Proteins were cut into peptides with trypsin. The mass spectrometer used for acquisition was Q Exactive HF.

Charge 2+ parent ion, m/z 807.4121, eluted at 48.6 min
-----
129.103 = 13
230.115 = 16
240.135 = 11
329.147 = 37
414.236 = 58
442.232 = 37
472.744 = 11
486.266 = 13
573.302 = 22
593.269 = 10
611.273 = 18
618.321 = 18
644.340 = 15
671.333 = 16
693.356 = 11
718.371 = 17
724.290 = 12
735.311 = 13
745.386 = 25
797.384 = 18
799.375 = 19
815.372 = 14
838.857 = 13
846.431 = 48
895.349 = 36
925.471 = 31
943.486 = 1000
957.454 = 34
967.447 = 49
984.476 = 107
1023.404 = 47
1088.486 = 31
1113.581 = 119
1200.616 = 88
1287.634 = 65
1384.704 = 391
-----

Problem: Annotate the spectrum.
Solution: 486.266 (y6); 573.302 (y7 +S); 644.340 (y8 +A); 745.386 (y9 +T); 846.431 (y10 +T); 943.486 (y11 +P); 1113.581 (y13 +GI); 1200.616 (y14 +S); 1287.634 (y15 +S); 1384.704 (y16 +P); 230.115 (b2 +TQ); 671.333 (b7); 129.103 (y1-H2O); 925.471 (y11-H2O); 329.147 (int. PSSG); 442.232 (int. PSSGI)

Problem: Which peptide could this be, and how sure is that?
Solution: {"TQPSSGIPTTASGGGPAK": "99%"}

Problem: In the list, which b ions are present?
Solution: b2 and b7.

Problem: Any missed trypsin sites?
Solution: No missed cleavages.

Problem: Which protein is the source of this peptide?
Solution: Uncharacterized protein (BN1205_003050, V4ZGE3, Toxoplasma gondii), residues 818 to 835.

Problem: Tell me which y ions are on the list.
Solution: y6, y7, y8, y9, y10, y11, y13, y14, y15 and y16.